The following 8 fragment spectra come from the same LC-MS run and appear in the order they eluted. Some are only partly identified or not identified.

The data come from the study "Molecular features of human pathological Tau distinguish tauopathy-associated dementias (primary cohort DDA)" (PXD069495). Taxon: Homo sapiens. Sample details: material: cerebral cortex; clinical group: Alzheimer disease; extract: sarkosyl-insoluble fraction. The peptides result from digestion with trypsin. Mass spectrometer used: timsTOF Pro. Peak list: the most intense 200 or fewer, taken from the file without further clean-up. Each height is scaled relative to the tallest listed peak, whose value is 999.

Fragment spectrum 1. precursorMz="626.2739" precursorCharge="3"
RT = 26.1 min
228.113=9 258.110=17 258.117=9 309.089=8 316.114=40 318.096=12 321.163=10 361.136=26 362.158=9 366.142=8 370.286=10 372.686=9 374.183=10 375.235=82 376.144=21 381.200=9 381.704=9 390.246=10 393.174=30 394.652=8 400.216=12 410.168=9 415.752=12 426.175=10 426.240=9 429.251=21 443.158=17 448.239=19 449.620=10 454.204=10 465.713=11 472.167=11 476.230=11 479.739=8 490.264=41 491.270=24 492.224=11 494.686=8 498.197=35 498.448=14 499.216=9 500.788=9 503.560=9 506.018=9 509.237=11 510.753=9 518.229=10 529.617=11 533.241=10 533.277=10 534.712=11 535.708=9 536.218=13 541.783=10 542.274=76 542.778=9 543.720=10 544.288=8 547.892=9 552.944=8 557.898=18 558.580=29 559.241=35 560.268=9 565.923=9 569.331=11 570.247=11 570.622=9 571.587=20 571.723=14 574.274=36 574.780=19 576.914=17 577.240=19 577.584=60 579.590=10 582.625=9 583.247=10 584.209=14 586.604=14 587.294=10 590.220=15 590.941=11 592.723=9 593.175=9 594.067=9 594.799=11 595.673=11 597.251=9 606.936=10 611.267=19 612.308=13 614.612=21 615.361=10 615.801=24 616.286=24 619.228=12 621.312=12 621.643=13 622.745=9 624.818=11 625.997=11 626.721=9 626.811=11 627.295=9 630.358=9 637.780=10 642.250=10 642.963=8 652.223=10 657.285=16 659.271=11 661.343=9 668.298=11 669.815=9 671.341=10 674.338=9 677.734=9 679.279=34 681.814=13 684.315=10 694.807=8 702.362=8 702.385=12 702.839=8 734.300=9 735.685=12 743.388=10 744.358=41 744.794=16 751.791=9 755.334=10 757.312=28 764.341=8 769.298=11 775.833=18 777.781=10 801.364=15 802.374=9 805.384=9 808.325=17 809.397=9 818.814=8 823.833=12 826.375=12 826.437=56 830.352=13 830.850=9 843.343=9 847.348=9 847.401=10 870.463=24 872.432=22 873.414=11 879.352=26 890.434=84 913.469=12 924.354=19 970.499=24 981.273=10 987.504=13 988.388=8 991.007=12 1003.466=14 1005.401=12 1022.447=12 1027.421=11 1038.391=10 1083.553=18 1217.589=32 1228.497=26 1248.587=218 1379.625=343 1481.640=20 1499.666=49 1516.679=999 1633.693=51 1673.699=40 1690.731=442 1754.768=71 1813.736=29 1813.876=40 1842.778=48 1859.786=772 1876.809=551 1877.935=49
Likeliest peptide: WC[Propionamide]HMTQEERDDSLR, 0.99
Precursor mass error: +0.3 ppm | Explained intensity: 51% | Precursor neutral mass: 1875.800 Da
Fragment matches:
- 1516.679: y12
- 1876.809: parent
- 1690.731: y13
- 1379.625: y11
- 1248.587: y10
- 890.434: y7
- 375.235: y3
- 1499.666: y12-17
- 744.358: y6-17
- 490.264: y4
- 1673.699: y13-17
- 574.274: y9(2+)
- 498.197: b3
- 361.136: b2
- 615.801: y10-18(2+)
- 491.270: y4 M+1
- 616.286: y10-17(2+)
- 872.432: y7-18
- 574.780: y9(2+) M+1
- 258.110: internal QE
- 681.814: y11-17(2+)
- 318.096: internal DDS
- 873.414: y7-17
- 743.388: y6-18
- 843.343: b13-17(2+)
- 372.686: y6-17(2+)
- 751.791: b11(2+)
- 381.200: y6(2+)

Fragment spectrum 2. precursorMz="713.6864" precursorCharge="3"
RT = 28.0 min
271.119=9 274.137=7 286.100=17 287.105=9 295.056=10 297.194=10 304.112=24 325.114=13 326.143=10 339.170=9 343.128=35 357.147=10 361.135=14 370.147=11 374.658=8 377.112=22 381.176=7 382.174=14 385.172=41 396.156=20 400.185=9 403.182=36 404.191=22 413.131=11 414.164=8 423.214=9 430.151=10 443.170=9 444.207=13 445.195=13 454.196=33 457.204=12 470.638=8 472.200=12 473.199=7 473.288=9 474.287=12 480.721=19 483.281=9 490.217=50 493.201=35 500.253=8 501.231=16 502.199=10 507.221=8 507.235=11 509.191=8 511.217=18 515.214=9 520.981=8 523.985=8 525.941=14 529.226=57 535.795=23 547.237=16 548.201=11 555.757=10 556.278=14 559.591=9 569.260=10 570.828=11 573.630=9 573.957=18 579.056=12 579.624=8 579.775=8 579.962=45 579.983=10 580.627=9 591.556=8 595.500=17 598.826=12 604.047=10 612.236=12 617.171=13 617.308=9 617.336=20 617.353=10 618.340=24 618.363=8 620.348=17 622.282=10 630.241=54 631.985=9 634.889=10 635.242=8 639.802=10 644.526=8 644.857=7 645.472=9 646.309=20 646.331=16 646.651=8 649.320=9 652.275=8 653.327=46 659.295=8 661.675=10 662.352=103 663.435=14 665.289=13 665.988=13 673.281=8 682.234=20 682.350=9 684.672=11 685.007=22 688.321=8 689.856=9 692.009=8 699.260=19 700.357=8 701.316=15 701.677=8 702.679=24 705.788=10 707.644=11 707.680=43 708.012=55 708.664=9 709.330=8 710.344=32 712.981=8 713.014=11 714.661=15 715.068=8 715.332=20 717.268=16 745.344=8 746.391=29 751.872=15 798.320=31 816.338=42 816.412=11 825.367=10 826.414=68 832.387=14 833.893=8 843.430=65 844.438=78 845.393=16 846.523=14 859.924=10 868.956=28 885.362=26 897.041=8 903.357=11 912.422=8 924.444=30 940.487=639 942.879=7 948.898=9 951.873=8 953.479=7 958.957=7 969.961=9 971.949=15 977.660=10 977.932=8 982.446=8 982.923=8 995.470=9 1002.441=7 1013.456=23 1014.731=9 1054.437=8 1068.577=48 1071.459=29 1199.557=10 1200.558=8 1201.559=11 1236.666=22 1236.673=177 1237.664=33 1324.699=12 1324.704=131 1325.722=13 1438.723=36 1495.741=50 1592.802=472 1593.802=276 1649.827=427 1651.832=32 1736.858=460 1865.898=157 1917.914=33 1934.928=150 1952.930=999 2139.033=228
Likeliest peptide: SVSESGPGDSPAKPPEGSAGVAR, 0.99
Precursor mass error: +6.2 ppm | Explained intensity: 71% | Precursor neutral mass: 2138.037 Da
Fragment matches:
- 1952.930: y21
- 940.487: y10
- 1592.802: y17
- 1736.858: y19
- 1649.827: y18
- 1593.802: y17 M+1
- 2139.033: parent
- 1236.673: y13
- 1865.898: y20
- 1934.928: y21-18
- 662.352: y14(2+)
- 826.414: y9-17
- 843.430: y9
- 529.226: b6-18
- 708.012: parent-18(3+) M+1
- 1495.741: y16
- 490.217: b5
- 1068.577: y11
- 707.680: parent-18(3+)
- 816.338: b9
- 385.172: b4-18
- 403.182: b4
- 1438.723: y15
- 454.196: internal PGDSP
- 798.320: b9-18
- 924.444: y20-18(2+)
- 1071.459: b12
- 885.362: b10-18
- 304.112: internal SES
- 685.007: y22(3+) M+1
- 617.336: y7
- 547.237: b6
- 701.316: b8
- 361.135: internal SESG
- 472.200: b5-18
- 1201.559: b13 M+2
- 903.357: b10
- 684.672: y22(3+)
- 816.412: y18-18(2+)
- 859.924: y19-18(2+)
- 825.367: b18-17(2+)
- 297.194: internal PAK
- 639.802: b14-18(2+)
- 1199.557: b13
- 473.288: y5
- 833.893: b18(2+)
- 688.321: b15-18(2+)
- 1200.558: b13 M+1
- 274.137: b3
- 381.176: internal PPEG
- 473.199: b5-18 M+1

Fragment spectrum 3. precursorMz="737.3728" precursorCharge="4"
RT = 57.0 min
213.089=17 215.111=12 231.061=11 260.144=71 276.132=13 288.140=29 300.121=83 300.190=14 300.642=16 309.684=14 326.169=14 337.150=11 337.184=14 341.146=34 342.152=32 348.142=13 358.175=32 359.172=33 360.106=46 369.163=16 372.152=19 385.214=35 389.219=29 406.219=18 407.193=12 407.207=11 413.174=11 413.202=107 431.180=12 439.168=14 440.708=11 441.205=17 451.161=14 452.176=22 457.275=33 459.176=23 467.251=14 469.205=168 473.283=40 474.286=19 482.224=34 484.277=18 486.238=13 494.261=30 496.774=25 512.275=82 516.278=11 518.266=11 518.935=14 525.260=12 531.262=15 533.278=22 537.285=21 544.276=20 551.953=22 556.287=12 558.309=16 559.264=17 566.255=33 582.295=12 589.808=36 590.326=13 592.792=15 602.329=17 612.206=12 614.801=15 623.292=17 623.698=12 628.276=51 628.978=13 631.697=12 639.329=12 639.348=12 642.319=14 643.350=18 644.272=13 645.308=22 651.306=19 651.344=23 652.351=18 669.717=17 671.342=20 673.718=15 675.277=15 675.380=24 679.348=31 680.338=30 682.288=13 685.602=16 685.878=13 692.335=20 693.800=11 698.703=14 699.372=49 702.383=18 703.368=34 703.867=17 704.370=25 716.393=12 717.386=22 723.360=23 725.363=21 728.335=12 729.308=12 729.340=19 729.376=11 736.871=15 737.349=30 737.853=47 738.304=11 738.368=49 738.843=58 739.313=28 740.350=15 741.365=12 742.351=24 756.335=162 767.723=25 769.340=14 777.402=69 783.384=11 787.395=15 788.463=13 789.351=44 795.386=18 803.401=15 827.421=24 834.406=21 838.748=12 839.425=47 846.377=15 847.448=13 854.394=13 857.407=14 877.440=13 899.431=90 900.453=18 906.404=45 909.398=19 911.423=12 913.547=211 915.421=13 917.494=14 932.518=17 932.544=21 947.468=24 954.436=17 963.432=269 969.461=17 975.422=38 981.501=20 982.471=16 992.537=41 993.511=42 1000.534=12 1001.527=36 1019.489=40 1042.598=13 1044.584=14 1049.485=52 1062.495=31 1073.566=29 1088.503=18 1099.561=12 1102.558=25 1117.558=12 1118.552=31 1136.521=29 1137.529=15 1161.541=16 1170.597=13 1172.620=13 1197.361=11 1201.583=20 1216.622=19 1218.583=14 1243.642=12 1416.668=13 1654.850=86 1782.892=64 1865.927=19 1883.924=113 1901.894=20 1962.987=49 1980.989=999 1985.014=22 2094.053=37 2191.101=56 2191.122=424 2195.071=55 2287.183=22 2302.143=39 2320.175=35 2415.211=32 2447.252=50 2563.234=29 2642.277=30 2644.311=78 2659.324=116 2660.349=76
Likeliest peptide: C[Propionamide]LPDQQPIPTETFQVADRHPEVAQR, 0.99
Precursor mass error: +5.7 ppm | Explained intensity: 43% | Precursor neutral mass: 2945.462 Da
Fragment matches:
- 1980.989: y17
- 2191.122: y19
- 469.205: internal PDQQ
- 756.335: b6
- 2659.324: y23
- 1883.924: y16
- 2644.311: b23
- 2660.349: y23 M+1
- 260.144: a2
- 1782.892: y15
- 628.276: b5
- 2447.252: y21
- 699.372: y6
- 1962.987: y17-18
- 992.537: y8
- 473.283: y4
- 2302.143: y20-17
- 2094.053: y18
- 589.808: y10(2+)
- 341.146: internal PDQ
- 703.368: y12(2+)
- 566.255: internal PDQQP
- 2642.277: y23-17
- 288.140: b2
- 739.313: b6-17
- 704.370: y12(2+) M+2
- 496.774: y8(2+)
- 827.421: y14(2+)
- 551.953: y14(3+)
- 372.152: internal DQQ
- 474.286: y4 M+1
- 1865.927: y16-18
- 703.867: y12(2+) M+1
- 213.089: internal PD
- 602.329: y5
- 698.703: y18(3+)
- 326.169: internal LPD
- 276.132: internal FQ
- 728.335: a6
- 518.266: y13(3+)

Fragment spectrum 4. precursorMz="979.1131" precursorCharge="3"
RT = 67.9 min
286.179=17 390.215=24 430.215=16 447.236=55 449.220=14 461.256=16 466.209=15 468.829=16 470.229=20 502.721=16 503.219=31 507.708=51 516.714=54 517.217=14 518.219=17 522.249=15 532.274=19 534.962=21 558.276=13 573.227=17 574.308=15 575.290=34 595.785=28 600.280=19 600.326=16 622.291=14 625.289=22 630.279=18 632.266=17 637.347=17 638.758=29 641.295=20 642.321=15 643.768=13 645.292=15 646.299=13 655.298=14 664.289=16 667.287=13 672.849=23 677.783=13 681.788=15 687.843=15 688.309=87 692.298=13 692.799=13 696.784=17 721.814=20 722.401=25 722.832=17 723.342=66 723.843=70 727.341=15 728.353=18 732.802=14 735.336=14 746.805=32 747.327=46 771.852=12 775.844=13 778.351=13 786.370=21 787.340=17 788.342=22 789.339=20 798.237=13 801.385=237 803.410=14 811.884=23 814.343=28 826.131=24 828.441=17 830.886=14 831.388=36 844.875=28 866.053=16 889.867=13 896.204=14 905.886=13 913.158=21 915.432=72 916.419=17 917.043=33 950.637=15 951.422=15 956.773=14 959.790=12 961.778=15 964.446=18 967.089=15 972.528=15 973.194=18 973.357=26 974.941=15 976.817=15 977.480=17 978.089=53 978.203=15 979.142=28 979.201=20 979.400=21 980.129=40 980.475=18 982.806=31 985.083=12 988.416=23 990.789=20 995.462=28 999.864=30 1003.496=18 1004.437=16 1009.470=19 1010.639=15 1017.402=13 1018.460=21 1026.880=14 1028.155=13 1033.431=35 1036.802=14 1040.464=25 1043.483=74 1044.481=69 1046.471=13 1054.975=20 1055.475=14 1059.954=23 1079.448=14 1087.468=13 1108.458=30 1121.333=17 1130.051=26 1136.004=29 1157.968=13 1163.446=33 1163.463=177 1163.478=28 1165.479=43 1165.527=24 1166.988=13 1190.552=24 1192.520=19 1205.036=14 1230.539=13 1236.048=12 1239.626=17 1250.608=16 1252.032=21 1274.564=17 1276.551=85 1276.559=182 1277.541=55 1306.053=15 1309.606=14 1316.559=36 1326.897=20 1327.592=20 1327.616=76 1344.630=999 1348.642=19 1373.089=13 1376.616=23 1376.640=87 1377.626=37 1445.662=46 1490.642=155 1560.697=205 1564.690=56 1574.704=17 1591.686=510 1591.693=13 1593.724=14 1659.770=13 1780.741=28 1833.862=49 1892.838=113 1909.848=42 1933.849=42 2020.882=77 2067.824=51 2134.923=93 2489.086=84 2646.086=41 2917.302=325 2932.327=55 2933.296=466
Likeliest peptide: SSQHSLC[Propionamide]SMMIVDTPGFQNPEQGGSAR, 0.99
Precursor mass error: +4.0 ppm | Explained intensity: 48% | Precursor neutral mass: 2934.317 Da
Fragment matches:
- 1344.630: y13
- 1591.686: b14
- 801.385: y8
- 1560.697: y15
- 1163.463: b10
- 1490.642: b13
- 1892.838: b17
- 2134.923: b19
- 688.309: b12(2+)
- 1276.551: b11
- 2489.086: b22
- 2020.882: b18
- 1043.483: y10
- 915.432: y9
- 723.843: y14(2+) M+1
- 1044.481: y10 M+1
- 723.342: y14(2+)
- 447.236: y5
- 516.714: b9(2+)
- 507.708: b9-18(2+)
- 1445.662: y14
- 575.290: y6
- 595.785: y11(2+)
- 814.343: b7
- 844.875: b15(2+)
- 390.215: y4
- 1190.552: y11
- 1327.592: y13-17
- 1009.470: y19-17(2+)
- 787.340: b14-18(2+)
- 573.227: b10-18(2+)
- 522.249: y10(2+)
- 449.220: y9-18(2+)
- 517.217: b9(2+) M+1
- 622.291: b6-18
- 1205.036: y22(2+)
- 1659.770: y16
- 1230.539: y12-17
- 771.852: y15-18(2+)
- 1236.048: b22-18(2+)

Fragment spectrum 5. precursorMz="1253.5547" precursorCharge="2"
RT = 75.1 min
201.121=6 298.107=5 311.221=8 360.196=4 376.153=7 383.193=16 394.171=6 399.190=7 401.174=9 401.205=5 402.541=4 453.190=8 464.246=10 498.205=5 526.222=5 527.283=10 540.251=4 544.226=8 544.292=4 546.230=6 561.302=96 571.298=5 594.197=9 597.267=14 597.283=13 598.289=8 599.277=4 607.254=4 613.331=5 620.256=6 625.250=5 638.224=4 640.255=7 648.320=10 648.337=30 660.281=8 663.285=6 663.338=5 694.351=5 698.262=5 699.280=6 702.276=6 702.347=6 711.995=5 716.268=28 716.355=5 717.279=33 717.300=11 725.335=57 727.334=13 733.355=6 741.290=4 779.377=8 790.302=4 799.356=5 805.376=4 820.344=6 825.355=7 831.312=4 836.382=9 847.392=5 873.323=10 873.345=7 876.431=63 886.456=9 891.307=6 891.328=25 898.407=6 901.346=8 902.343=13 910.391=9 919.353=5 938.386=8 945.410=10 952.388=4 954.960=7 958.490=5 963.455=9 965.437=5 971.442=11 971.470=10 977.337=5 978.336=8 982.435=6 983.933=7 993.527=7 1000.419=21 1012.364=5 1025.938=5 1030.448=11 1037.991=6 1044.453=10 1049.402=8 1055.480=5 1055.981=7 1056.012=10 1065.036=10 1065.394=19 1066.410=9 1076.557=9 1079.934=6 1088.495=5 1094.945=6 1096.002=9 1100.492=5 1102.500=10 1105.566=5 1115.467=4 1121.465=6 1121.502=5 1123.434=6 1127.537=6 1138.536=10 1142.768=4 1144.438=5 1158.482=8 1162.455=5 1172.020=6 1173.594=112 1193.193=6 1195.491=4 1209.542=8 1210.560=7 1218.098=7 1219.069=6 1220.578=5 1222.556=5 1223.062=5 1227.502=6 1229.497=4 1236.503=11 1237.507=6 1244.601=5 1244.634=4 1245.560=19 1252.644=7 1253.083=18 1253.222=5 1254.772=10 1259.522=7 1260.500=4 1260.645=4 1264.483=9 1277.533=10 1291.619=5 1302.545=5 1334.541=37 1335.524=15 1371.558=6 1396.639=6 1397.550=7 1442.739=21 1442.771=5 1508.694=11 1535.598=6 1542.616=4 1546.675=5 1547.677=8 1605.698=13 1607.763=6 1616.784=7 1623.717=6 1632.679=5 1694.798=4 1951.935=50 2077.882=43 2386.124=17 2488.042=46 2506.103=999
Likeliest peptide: YAYFNGC[Propionamide]SSPTAPLSPMSPPGYK, 0.60
Precursor neutral mass: 2505.095 Da
Fragment matches:
- 1173.594: y11
- 561.302: y5
- 876.431: y8
- 648.337: y6
- 1442.739: y14
- 873.323: b7-17
- 1076.557: y10
- 963.455: y9
- 779.377: y7
- 699.280: b6-17
- 1144.438: b10-17
- 1244.634: y12

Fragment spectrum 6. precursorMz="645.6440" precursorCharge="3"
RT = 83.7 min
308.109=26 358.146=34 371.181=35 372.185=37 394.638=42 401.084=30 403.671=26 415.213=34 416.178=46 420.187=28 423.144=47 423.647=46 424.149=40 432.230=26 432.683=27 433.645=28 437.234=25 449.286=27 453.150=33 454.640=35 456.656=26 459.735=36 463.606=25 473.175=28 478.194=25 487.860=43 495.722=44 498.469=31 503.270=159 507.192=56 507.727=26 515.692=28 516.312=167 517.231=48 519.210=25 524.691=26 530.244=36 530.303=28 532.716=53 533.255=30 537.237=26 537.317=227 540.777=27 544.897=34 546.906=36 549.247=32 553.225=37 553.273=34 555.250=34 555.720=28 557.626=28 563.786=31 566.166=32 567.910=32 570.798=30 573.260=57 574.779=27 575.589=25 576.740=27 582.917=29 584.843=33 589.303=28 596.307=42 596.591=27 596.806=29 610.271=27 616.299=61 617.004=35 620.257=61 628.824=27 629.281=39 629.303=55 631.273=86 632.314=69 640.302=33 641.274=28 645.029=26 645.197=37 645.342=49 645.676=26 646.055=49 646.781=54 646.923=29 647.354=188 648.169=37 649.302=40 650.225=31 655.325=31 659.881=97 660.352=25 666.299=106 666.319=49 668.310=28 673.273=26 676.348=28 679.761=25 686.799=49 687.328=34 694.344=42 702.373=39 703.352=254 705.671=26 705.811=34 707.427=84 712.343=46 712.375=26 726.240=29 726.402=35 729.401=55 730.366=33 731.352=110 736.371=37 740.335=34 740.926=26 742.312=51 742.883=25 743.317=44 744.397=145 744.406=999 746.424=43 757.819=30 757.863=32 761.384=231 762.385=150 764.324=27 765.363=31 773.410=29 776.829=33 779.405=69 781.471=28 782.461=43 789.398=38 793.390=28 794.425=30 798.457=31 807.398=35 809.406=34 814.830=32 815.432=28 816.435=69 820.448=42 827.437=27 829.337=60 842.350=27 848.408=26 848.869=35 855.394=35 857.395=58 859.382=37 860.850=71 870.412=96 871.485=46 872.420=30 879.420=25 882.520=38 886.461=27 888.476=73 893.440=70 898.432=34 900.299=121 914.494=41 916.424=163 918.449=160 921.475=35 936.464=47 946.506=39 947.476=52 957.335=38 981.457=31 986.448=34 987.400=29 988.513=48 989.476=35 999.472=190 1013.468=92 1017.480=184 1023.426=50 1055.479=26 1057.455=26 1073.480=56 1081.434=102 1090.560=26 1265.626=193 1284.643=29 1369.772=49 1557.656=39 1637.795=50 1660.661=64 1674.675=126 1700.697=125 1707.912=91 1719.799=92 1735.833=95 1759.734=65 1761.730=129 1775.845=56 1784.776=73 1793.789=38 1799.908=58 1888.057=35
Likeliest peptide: GTFVHSTWTC[Propionamide]PMEVLR, 0.90
Precursor mass error: -4.0 ppm | Explained intensity: 20% | Precursor neutral mass: 1933.910 Da
Fragment matches:
- 744.406: y6
- 999.472: b9-18
- 647.354: y5
- 1017.480: b9
- 516.312: y4
- 916.424: b8
- 918.449: y7
- 629.303: b6
- 712.343: b7-18
- 459.735: y7(2+)
- 726.402: y6-18
- 989.476: a9
- 898.432: b8-18

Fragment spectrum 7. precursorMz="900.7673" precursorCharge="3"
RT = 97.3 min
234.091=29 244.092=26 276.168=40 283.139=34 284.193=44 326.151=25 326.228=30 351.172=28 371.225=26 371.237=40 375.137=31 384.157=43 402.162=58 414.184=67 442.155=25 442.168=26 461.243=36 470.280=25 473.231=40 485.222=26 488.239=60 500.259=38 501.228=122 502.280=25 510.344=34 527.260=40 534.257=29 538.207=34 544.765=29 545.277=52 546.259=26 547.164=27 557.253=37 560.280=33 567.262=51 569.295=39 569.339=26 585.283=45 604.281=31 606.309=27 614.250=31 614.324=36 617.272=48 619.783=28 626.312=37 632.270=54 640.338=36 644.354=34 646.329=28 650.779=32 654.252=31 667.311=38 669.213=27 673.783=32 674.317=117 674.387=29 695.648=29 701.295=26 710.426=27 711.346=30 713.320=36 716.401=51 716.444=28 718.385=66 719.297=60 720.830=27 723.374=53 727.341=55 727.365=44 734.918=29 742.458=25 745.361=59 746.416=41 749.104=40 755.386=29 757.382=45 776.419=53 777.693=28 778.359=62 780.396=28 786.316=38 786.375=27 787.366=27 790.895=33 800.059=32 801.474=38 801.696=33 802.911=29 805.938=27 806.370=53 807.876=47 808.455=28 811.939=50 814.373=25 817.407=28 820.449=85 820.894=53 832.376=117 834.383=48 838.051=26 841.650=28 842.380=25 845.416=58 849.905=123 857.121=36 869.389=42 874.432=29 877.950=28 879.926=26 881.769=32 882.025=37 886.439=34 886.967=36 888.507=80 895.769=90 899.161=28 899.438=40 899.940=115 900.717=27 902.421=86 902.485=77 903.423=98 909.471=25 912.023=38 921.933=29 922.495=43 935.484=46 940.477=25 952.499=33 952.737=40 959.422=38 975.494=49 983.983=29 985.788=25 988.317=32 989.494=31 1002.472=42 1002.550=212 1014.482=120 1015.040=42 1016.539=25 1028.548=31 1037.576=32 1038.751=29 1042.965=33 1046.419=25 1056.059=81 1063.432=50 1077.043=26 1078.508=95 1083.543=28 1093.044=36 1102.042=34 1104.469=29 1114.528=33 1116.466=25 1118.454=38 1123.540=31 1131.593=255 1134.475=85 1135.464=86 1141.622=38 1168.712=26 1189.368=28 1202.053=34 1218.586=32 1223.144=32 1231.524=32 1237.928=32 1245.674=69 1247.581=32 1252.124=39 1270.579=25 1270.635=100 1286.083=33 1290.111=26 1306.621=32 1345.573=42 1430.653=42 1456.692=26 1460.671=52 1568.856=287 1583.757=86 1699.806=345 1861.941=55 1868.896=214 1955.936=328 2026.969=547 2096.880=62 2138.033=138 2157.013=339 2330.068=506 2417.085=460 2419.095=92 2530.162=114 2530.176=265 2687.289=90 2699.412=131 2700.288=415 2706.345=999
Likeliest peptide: GILSC[Propionamide]EASAVPMAEFQWFKEETR, 0.99
Precursor mass error: +2.9 ppm | Explained intensity: 31% | Precursor neutral mass: 2699.280 Da
Fragment matches:
- 2026.969: y17
- 2330.068: y19
- 2417.085: y20
- 2700.288: parent
- 1955.936: y16
- 2530.176: y21
- 1868.896: y15
- 2138.033: y18-18
- 849.905: y13(2+)
- 674.317: b6
- 832.376: b8
- 1270.635: y9
- 903.423: b9
- 1078.508: y18(2+)
- 1583.757: y12-18
- 488.239: internal KEET
- 745.361: b7
- 727.341: b7-18
- 806.370: y20(3+)
- 545.277: b5
- 284.193: b3
- 1430.653: b14
- 276.168: y2
- 527.260: b5-18
- 375.137: internal C[Propionamide]EA
- 1123.540: y8
- 534.257: y4
- 371.225: b4
- 814.373: b8-18

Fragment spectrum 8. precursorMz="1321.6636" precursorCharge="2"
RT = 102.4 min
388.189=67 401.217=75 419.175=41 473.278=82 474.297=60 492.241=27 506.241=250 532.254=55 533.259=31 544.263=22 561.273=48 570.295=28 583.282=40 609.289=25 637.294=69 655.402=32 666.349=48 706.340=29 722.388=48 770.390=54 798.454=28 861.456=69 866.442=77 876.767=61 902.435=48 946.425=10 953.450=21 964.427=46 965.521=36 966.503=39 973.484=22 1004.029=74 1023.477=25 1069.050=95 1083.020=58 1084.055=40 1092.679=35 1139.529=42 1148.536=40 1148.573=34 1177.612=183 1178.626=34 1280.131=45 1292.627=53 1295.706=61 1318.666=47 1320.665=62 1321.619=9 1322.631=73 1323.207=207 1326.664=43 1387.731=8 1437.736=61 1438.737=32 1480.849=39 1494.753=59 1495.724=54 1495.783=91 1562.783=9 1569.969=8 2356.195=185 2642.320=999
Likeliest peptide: C[Propionamide]LFAMPETAIGLFPDVGGGYFLPR, 0.90
Precursor mass error: +2.0 ppm | Explained intensity: 46% | Precursor neutral mass: 2641.313 Da
Fragment matches:
- 2642.320: parent
- 506.241: b4
- 1177.612: y11
- 1069.050: y20(2+)
- 866.442: y8
- 637.294: b5
- 1437.736: y13
- 1494.753: y14
- 1318.666: b12
- 964.427: b8
- 1148.536: b10
- 965.521: y9
- 1438.737: y13 M+1
- 609.289: a5
- 946.425: b8-18
- 1562.783: b14